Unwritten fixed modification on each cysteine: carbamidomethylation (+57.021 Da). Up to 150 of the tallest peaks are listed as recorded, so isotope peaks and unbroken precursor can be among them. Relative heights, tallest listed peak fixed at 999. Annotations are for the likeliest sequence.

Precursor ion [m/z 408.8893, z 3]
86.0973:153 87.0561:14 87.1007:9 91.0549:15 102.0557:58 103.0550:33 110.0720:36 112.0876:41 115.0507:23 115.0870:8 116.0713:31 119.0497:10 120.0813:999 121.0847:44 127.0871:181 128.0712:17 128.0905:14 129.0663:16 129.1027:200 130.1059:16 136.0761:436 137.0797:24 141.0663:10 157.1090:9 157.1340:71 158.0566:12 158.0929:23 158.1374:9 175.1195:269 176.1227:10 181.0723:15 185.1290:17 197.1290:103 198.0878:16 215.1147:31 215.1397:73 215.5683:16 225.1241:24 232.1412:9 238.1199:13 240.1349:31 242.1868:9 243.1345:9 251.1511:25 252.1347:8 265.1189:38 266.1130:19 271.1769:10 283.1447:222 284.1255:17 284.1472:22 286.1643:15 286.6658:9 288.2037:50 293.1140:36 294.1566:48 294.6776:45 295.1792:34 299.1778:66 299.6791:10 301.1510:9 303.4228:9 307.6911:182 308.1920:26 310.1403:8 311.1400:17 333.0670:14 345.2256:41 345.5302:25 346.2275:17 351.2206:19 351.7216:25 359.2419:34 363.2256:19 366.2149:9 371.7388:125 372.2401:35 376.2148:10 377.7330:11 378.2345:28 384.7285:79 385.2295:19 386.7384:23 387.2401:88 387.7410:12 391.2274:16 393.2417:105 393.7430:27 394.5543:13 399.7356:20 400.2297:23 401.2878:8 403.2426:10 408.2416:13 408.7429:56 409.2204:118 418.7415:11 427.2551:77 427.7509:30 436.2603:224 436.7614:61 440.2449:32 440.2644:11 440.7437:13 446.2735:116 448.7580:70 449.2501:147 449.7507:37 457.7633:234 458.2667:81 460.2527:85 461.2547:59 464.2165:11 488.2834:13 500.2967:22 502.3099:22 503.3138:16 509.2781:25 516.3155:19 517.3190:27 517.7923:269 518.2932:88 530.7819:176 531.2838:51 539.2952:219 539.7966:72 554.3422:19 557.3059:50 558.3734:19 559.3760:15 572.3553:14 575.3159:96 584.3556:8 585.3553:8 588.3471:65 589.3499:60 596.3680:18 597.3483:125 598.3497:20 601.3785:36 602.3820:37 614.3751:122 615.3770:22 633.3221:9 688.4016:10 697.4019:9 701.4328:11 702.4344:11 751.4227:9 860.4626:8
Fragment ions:
y1 +R 175.1195
y4 +SVR 517.3190
y5 +P 614.3751
y5(2+) 307.6911
y6(2+) +K[Carbamyl] 393.2417
y7(2+) +E 457.7633
y8(2+) +Y 539.2952
b2 +FY 311.1400
y1-H2O 157.1090
y1-NH3 158.0929
y4-NH3 500.2967
y5-H2O 596.3680
y5-NH3 597.3483
y5-NH3(2+) 299.1778
y6-NH3(2+) 384.7285
y7-H2O(2+) 448.7580
y7-NH3(2+) 449.2501
y8-NH3(2+) 530.7819
a2 283.1447
internal-YE-CO 265.1189
internal-YE 293.1140
internal-EK[Carbamyl] 301.1510
internal-PSVR 440.2644
internal-YEK[Carbamyl] 464.2165
Imm-E 102.0557
Imm-R-NH3 112.0876
Imm-F 120.0813
Imm-Y 136.0761
Imm-F+i 121.0847
Imm-Y+i 137.0797
y1+i 176.1227
a2+i 284.1472
y5-NH3(2+)+i 299.6791
y5(2+)+i 308.1920
y6-NH3(2+)+i 385.2295
y6(2+)+i 393.7430
y7-NH3(2+)+i 449.7507
y7(2+)+i 458.2667
y8-NH3(2+)+i 531.2838
y8(2+)+i 539.7966
y5-NH3+i 598.3497
y5+i 615.3770
Possible identities: {"FYEK[Carbamyl]PSVRR": 0.80, "[Carbamyl]-FYEKPSVRR": 0.05}
Too few site-determining ions to place the modification firmly.
Protein match: Small ribosomal subunit protein bS21 (rpsU, A0A0S4KTV7)
Taxon: Candidatus Nitrospira
Measured neutral mass: 1223.646 Da

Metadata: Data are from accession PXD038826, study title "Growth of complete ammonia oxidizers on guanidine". Sample organism: Candidatus Nitrospira inopinata. Protease: trypsin. Data were collected with HCD fragmentation on Q Exactive HF.